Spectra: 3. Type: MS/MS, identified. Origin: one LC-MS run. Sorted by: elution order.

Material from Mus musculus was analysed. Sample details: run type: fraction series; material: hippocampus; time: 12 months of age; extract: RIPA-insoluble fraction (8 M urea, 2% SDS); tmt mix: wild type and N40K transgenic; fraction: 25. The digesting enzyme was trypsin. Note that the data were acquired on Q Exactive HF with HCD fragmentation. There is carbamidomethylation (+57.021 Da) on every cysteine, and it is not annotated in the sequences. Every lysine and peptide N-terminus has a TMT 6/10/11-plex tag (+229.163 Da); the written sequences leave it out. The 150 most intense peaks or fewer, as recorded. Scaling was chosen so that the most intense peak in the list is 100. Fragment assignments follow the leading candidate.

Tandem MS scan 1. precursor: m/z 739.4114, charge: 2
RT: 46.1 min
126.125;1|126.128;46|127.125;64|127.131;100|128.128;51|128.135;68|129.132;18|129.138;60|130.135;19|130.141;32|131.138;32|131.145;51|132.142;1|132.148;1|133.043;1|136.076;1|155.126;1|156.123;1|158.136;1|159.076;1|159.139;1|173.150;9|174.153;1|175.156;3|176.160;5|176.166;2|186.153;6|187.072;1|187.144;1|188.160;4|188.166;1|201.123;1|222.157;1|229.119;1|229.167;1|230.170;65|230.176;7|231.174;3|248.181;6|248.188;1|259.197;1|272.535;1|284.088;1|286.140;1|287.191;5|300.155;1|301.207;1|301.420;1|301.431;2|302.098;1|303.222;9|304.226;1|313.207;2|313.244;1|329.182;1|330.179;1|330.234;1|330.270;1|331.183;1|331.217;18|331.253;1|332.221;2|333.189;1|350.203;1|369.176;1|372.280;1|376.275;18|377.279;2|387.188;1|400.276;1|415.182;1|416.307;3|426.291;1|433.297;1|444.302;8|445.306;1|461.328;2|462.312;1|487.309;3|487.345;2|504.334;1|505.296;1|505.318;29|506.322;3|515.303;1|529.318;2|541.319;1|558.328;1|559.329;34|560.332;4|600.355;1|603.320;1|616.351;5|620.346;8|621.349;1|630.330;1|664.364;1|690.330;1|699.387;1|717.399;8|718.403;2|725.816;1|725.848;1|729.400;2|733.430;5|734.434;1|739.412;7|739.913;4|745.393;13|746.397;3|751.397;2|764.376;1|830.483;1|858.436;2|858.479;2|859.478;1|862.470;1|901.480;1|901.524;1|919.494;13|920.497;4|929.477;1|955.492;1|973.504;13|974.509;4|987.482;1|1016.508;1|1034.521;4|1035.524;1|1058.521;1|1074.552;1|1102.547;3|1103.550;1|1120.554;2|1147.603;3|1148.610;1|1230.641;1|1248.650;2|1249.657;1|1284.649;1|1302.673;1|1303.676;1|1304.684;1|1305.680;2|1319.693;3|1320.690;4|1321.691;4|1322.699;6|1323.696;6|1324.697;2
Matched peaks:
reporter ion: 127.131
reporter ion: 128.135
intact tag: 230.170
reporter ion: 127.125
reporter ion: 129.138
reporter ion: 128.128
reporter ion: 131.145
reporter ion: 126.128
b3: 559.329
reporter ion: 130.141
reporter ion: 131.138
y2: 505.318
reporter ion: 130.135
b1: 331.217
reporter ion: 129.132
y1: 376.275
y6: 919.494
b5: 745.393
b7: 973.504
a1: 303.222
y3: 620.346
a5: 717.399
b2: 444.302
precursor(2+): 739.412
y4: 733.430
b4: 616.351
b3 13C: 560.332
y7: 1034.521
y6 13C: 920.497
precursor(2+) 13C: 739.913
b7 13C: 974.509
a2: 416.307
y2 13C: 506.322
intact tag 13C: 231.174
y2-18: 487.309
b5 13C: 746.397
b8: 1102.547
y8: 1147.603
b6: 858.479
y1 13C: 377.279
a5 13C: 718.403
b1 13C: 332.221
int. DGE: 302.098
a6: 830.483
b7-18: 955.492
int. LDGE: 415.182
reporter ion 13C: 132.142
b2-18: 426.291
b2 13C: 445.306
y5: 862.470
y7 13C: 1035.524
b3-18: 541.319
int. LD: 229.119
b6 13C: 859.478
y8 13C: 1148.610
y4 13C: 734.434
y3 13C: 621.349
int. GE: 187.072
a1 13C: 304.226
int. LD-28: 201.123
a8: 1074.552
b8 13C: 1103.550
reporter ion 13C: 132.148
int. LDG: 286.140
reporter ion: 126.125
int. DGE-18: 284.088
y6-18: 901.480
y7-18: 1016.508
y3-17: 603.320
int. GEL: 300.155
int. GE-28: 159.076
Proposed sequence: TLDGELDEK
Confidence in the match: almost certain, 99%
Could also be: none close
Molecular formula: C58[13C]8H110N12[15N]2O23
Bonds covered: 8 of 8
Species: Mus musculus
Measured neutral mass: 1476.808 Da
Likely also present: ALDAEEEACLHSCAGK, 3+, precursor 740.37. Ions: y2 433.297, y3 504.334, b3 529.318, b4 600.355, y4 664.364, b5 729.400, y5 751.397, b6 858.436, b7 987.482, b8 1058.521

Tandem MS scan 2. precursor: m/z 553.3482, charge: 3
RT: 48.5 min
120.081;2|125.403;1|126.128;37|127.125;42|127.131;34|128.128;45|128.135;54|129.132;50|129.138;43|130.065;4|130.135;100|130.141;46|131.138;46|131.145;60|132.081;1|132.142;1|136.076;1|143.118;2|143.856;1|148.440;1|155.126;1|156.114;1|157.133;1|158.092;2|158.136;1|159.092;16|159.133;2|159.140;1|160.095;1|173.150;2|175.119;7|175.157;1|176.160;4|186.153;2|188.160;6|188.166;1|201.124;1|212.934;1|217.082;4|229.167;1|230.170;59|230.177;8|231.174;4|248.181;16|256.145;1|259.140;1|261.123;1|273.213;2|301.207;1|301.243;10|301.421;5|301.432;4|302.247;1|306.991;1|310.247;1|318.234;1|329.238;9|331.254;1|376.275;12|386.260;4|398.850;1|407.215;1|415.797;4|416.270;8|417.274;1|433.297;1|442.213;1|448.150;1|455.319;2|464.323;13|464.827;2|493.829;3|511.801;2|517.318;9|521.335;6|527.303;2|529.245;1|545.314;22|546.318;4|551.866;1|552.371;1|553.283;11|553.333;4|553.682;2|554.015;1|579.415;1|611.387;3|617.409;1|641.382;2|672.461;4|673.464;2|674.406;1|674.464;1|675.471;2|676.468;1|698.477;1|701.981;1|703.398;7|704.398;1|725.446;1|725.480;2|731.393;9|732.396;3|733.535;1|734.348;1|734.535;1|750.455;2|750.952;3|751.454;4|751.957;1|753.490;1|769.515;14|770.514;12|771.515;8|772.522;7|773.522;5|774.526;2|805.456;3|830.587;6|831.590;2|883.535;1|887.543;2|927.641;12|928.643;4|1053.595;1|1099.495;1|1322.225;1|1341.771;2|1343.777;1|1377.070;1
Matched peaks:
reporter ion: 130.135
reporter ion: 131.145
intact tag: 230.170
reporter ion: 128.135
reporter ion: 129.132
reporter ion: 130.141
reporter ion: 131.138
reporter ion: 128.128
reporter ion: 129.138
reporter ion: 127.125
reporter ion: 126.128
reporter ion: 127.131
b3: 545.314
imm(W): 159.092
y4(2+): 464.323
y4: 927.641
y1: 376.275
a1: 301.243
b4: 731.393
a3: 517.318
b1: 329.238
b2: 416.270
a4: 703.398
y3: 830.587
y3(2+): 415.797
intact tag 13C: 231.174
b3 13C: 546.318
y4 13C: 928.643
b4 13C: 732.396
y4(2+) 13C: 464.827
y3 13C: 831.590
b3-18: 527.303
y2: 733.535
int. PPK: 552.371
b2 13C: 417.274
a4 13C: 704.398
y2 13C: 734.535
imm(W) 13C: 160.095
a1 13C: 302.247
reporter ion 13C: 132.142
Proposed sequence: VSEWPPKK
Confidence in the match: almost certain, 99%
Could also be: none close
Molecular formula: C70[13C]12H131N14[15N]3O18
Bonds covered: 7 of 7
Species: Mus musculus
Measured neutral mass: 1657.023 Da

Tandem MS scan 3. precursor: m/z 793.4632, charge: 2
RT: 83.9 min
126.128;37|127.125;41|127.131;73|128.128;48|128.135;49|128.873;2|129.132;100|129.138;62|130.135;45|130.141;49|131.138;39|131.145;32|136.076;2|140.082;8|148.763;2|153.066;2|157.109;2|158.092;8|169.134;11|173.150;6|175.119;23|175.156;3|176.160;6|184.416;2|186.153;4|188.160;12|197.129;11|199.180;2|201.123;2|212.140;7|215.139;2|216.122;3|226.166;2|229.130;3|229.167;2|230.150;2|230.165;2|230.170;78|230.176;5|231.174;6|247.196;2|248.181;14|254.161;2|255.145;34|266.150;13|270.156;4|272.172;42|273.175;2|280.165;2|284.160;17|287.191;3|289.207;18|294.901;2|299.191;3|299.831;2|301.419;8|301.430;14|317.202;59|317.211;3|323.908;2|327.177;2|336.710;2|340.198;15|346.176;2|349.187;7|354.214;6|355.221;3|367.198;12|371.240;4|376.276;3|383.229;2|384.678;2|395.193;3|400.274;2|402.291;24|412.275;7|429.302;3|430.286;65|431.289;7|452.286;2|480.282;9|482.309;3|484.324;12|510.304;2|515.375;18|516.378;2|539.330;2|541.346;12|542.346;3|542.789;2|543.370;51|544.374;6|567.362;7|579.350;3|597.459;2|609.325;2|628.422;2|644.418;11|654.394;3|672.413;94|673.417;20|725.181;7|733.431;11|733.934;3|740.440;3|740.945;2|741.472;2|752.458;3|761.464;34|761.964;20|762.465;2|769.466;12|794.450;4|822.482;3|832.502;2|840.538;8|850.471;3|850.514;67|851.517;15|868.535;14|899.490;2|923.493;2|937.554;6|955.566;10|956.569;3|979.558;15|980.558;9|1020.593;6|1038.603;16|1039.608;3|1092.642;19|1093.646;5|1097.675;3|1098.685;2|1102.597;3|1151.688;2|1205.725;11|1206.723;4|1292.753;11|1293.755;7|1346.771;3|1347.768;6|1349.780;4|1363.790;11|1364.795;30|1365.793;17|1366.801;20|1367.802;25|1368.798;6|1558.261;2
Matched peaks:
reporter ion: 129.132
b4: 672.413
intact tag: 230.170
reporter ion: 127.131
y8-64: 850.514
b2: 430.286
reporter ion: 129.138
b1: 317.202
b3: 543.370
reporter ion: 128.135
reporter ion: 130.141
reporter ion: 128.128
reporter ion: 130.135
y2: 272.172
reporter ion: 127.125
reporter ion: 131.138
reporter ion: 126.128
y2-17: 255.145
precursor-64(2+): 761.464
reporter ion: 131.145
a2: 402.291
y1: 175.119
b4 13C: 673.417
precursor-64(2+) 13C: 761.964
y10-64: 1092.642
a1: 289.207
a3: 515.375
int. PVS: 284.160
b8-64: 1038.603
y9-64: 979.558
y8-64 13C: 851.517
b6: 868.535
int. PVS-18: 266.150
b5: 769.466
y4: 484.324
int. PV: 197.129
y11-64: 1205.725
a4: 644.418
int. PV-28: 169.134
b7: 955.566
y9-64 13C: 980.558
y1-17: 158.092
a6: 840.538
b2-18: 412.275
b2 13C: 431.289
y5-64: 567.362
b7-18: 937.554
b3 13C: 544.374
y3-17: 354.214
intact tag 13C: 231.174
y10-64 13C: 1093.646
y3: 371.240
y11-64 13C: 1206.723
b7 13C: 956.569
y6-64: 654.394
b8-64 13C: 1039.608
b8: 1102.597
a5: 741.472
y2 13C: 273.175
b9-64: 1151.688
y1-18: 157.109
a3 13C: 516.378
precursor-64(2+) 13C2: 762.465
y2-18: 254.161
Proposed sequence: SLIEPVSM(ox)IVPR
Confidence in the match: almost certain, 99%
Could also be: none close
Molecular formula: C68[13C]4H125N16[15N]O20S
Bonds covered: 11 of 11
Species: Mus musculus
Measured neutral mass: 1584.912 Da